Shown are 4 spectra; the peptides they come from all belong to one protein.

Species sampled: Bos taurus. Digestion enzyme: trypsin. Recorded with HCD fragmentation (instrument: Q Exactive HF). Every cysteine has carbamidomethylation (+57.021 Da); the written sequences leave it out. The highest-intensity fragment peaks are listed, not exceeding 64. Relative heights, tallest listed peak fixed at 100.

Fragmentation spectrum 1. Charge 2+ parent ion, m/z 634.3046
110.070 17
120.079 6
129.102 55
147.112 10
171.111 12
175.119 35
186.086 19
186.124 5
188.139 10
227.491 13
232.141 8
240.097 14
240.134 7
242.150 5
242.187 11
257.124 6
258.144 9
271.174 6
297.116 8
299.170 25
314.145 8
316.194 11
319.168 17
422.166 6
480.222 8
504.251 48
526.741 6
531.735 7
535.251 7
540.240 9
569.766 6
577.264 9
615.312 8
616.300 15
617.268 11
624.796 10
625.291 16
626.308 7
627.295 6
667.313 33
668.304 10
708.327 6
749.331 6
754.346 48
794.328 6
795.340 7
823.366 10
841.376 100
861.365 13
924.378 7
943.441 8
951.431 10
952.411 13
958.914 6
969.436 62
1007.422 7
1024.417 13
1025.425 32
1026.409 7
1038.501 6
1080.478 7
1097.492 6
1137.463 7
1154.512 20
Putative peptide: LGQQSSYGQSGR
Certainty: 99%
Marked peaks: 175.119 y1 +R, 232.141 y2 +G, 319.168 y3 +S, 504.251 y5 +GQ, 667.313 y6 +Y, 754.346 y7 +S, 841.376 y8 +S, 969.436 y9 +Q, 1097.492 y10 +Q, 1154.512 y11 +G, 171.111 b2 +LG, 299.170 b3 +Q, 823.366 y8-H2O, 951.431 y9-H2O, 952.411 y9-NH3, 540.240 y10-H2O++, 271.174 a3, 625.291 p-H2O++, 186.086 internal GQ, 257.124 internal QQ, 314.145 internal GQQ

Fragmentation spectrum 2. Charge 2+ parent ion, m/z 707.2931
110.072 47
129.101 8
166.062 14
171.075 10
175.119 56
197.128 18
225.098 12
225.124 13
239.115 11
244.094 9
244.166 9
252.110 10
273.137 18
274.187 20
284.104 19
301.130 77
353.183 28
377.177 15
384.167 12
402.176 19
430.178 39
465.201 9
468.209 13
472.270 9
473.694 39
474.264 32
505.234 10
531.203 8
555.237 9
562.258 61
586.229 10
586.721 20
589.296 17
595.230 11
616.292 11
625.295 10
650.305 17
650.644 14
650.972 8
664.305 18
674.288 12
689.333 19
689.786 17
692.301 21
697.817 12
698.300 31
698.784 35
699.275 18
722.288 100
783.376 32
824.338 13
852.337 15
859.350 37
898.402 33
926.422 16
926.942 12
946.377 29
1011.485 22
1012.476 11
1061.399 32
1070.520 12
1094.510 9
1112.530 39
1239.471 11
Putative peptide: (-17.03)-QLQDSHCGQSDR
Certainty: 99%
Marked peaks: 175.119 y1 +R, 377.177 y3 +SD, 505.234 y4 +Q, 562.258 y5 +G, 722.288 y6 +C, 859.350 y7 +H, 430.178 y7++, 946.377 y8 +S, 473.694 y8++, 1061.399 y9 +D, 531.203 y9++, 595.230 y10++ +Q, 225.124 b2 +(-17.03)-QL, 353.183 b3 +Q, 468.209 b4 +D, 555.237 b5 +S, 692.301 b6 +H, 852.337 b7 +C, 1239.471 b11, 586.229 y10-H2O++, 586.721 y10-NH3++, 674.288 b6-H2O, 197.128 a2, 664.305 a6, 824.338 a7, 698.784 p-NH3++, 225.098 internal SH, 244.094 internal QD, 110.072 immonium H

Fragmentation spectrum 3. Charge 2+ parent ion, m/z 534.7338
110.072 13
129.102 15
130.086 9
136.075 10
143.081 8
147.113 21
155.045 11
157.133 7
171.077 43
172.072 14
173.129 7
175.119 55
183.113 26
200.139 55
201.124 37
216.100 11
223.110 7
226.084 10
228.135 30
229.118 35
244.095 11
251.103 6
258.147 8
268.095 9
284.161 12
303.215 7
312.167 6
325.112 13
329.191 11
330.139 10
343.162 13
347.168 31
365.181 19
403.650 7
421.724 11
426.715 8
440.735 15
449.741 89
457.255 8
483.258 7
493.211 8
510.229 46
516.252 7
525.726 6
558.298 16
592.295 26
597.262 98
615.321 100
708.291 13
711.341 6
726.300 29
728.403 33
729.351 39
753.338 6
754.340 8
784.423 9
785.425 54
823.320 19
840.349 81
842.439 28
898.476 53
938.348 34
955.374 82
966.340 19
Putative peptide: LDNESYGDR
Certainty: 99%
Marked peaks: 175.119 y1 +R, 347.168 y3 +GD, 510.229 y4 +Y, 597.262 y5 +S, 726.300 y6 +E, 840.349 y7 +N, 955.374 y8 +D, 229.118 b2 +LD, 343.162 b3 +N, 330.139 y3-NH3, 708.291 y6-H2O, 823.320 y7-NH3, 938.348 y8-NH3, 201.124 a2, 525.726 p-H2O++, 136.075 immonium Y

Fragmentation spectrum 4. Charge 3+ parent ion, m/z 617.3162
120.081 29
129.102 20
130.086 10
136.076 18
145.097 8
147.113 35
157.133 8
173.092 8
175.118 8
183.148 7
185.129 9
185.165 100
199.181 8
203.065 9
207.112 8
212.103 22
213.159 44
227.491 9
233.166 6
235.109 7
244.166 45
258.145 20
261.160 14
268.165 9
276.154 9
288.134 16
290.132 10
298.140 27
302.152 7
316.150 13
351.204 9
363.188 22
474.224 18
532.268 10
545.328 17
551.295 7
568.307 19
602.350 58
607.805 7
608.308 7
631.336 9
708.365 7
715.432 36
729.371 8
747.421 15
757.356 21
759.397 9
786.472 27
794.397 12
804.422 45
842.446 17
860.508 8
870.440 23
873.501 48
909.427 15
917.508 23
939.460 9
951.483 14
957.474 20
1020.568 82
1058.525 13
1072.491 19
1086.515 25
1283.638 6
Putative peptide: ATIAPNPLYDYVQEQK
Certainty: 99%
Marked peaks: 147.113 y1 +K, 532.268 y4 +QEQ, 631.336 y5 +V, 794.397 y6 +Y, 909.427 y7 +D, 1072.491 y8 +Y, 173.092 b2 +AT, 568.307 b6, 129.102 y1-H2O, 130.086 y1-NH3, 258.145 y2-NH3, 268.165 b3-H2O, 145.097 a2, 136.076 immonium Y
Another precursor seems to contribute: DSLLGEPGLGFK, 2+, precursor 616.83. Ions: 203.065 b2, 316.150 b3, 351.204 y3, 804.422 y8, 917.508 y9

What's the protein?
Repetin (RPTN, A0A3Q1M4I0).

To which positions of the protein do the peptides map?
LDNESYGDR (89-97), QLQDSHCGQSDR (222-233), LGQQSSYGQSGR (234-245), ATIAPNPLYDYVQEQK (1217-1232).

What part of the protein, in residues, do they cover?
The peptides include 49 of the 1236 residues of the protein (4%).